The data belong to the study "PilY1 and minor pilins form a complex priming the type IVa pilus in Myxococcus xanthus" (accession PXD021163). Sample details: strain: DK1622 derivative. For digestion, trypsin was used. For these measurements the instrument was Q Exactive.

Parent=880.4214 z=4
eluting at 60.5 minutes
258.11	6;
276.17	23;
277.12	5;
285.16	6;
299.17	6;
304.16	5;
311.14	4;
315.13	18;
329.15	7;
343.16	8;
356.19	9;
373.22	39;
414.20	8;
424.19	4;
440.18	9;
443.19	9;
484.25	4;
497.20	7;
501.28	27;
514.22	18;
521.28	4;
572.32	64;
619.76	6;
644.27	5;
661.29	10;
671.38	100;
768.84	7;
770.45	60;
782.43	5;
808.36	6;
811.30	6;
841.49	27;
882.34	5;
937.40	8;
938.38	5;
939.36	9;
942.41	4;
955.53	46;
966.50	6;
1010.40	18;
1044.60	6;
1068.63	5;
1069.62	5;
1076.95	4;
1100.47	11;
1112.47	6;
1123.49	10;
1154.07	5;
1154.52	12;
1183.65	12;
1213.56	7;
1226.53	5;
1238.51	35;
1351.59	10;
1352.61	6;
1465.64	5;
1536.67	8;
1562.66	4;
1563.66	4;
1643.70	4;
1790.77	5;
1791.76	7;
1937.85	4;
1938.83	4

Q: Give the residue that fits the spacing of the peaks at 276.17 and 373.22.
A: A residue mass of 97.05, that of proline (P), matches the observed gap of 97.05.

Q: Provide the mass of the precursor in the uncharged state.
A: That works out to 3517.656 Da: (m/z − 1.00728) × 4.

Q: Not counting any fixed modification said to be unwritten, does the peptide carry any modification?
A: No.

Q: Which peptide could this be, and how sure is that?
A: NAEQAFFEYIPMDHGASDAGAIDINAVVAQPTR
How sure: very strong, 99%

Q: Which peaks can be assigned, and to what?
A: 671.38 = y6, 572.32 = y5, 770.45 = y7, 955.53 = y9, 373.22 = y3, 501.28 = y4, 841.49 = y8, 276.17 = y2, 315.13 = b3, 514.22 = b5, 1183.65 = y11, 1100.47 = b9, 661.29 = b6, 443.19 = b4, 440.18 = int FEY, 356.19 = y3-NH3, 937.40 = b8, 414.20 = int DINA, 343.16 = int DIN, 1213.56 = b10, 497.20 = b5-NH3, 329.15 = int AEQ, 299.17 = int INA, 258.11 = int EQ, 285.16 = int NAV, 808.36 = b7, 277.12 = int FE, 644.27 = b6-NH3, 1069.62 = y10 13C, 1068.63 = y10, 484.25 = y4-NH3, 424.19 = int FFE, 311.14 = int AEQ-H2O

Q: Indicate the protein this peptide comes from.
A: Alkaline phosphatase (MXAN_1389, Q1DCH7), residues 309 to 341.